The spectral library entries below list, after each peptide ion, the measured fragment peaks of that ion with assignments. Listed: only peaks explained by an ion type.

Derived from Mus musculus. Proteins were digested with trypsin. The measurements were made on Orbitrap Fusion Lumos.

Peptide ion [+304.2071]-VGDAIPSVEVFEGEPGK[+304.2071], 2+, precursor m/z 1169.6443
1578.830;0.081 "y12"
1172.640;0.057 "b9"
1067.565;0.121 "y7"
920.501;0.076 "y6"
791.459;0.174 "y5"
760.452;0.674 "b5"
732.458;0.212 "a5"
647.368;0.686 "b4"
605.394;1.000 "y3"
576.330;0.548 "b3"
512.271;0.050 "PSVEV internal"
461.303;0.052 "b2"
451.319;0.111 "y1"
413.202;0.097 "PSVE internal"
404.283;0.279 "b1"
376.287;0.139 "a1"
305.214;0.121 "cleaved tag"
Confidence: near certain, 99%

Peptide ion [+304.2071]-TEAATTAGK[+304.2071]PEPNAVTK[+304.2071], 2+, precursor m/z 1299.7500
1439.846;0.723 "b9"
1159.667;0.682 "y8"
950.512;0.222 "b7"
933.568;0.749 "y6"
879.470;0.278 "b6"
778.426;0.328 "b5"
722.477;0.344 "y4"
720.417;0.299 "b9++"
677.379;0.432 "b4"
606.342;0.526 "b3"
552.368;1.000 "y2"
535.303;0.467 "b2"
509.237;0.229 "PEPNA internal"
451.322;0.681 "y1"
305.214;0.806 "cleaved tag"
Confidence: near certain, 99%

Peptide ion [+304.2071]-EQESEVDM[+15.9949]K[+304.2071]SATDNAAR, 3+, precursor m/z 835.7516
2196.100;0.052 "b15-CH4SO"
2075.007;0.059 "b13"
2007.983;0.074 "y16-CH4SO"
1750.889;0.145 "y14-CH4SO"
1534.817;0.051 "y12-CH4SO"
1435.749;0.070 "y11-CH4SO"
1320.716;0.415 "y10-CH4SO"
1166.055;0.113 "b16++"
1130.541;0.089 "b15++"
1121.526;0.372 "b7"
1093.538;0.082 "a7"
907.430;0.311 "b5"
879.433;0.059 "a5"
805.380;0.225 "y8"
778.391;0.123 "b4"
718.350;0.168 "y7"
691.357;0.202 "b3"
647.311;0.114 "y6"
630.284;0.060 "y6-NH3"
619.345;0.064 "y9++"
562.314;0.136 "b2"
546.262;0.145 "y5"
534.319;0.076 "a2"
434.256;0.356 "b1"
431.235;1.000 "y4"
414.208;0.083 "y4-NH3"
406.262;0.088 "a1"
317.192;0.080 "y3"
305.213;0.166 "cleaved tag"
175.118;0.288 "y1"
Confidence: near certain, 99%